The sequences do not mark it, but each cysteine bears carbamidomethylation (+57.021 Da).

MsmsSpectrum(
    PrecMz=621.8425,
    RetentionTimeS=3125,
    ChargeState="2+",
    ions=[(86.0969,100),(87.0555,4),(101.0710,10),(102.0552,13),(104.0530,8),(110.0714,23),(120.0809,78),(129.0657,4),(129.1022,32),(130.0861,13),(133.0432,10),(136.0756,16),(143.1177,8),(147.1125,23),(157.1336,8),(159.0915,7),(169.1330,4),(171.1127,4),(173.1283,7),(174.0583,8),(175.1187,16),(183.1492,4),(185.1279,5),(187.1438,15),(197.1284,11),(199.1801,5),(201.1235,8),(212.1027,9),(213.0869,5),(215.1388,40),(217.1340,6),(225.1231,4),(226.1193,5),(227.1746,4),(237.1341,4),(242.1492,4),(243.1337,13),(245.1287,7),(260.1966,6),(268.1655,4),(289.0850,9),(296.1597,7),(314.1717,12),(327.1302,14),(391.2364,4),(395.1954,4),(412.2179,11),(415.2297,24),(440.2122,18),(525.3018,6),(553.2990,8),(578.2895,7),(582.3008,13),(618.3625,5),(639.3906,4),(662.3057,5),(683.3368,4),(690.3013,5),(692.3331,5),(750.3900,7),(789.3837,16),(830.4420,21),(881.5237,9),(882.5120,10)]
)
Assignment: EIAVPDNIIMK (98%)
Mods: none; Chemical formula: C55H95N13O17S; Precursor mass error: +1.2 ppm; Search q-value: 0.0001
Ion assignments:
86.0969	immonium L/I
215.1388	a2
129.1022	y1-H2O
147.1125	y1
830.4420	y7
440.2122	internal PDNI
327.1302	internal PDN
243.1337	b2
102.0552	a1
130.0861	y1-NH3
314.1717	b3
553.2990	internal PDNII
104.0530	immonium M
296.1597	b3-H2O
618.3625	y5
225.1231	b2-H2O
391.2364	y3
87.0555	immonium N
268.1655	internal AVP

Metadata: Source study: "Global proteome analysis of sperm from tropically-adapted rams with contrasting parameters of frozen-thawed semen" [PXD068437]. Sample species: Ovis aries. Sample conditions: strain: hair sheep. Protease used: trypsin. What were the spectra measured on? Q Exactive Plus.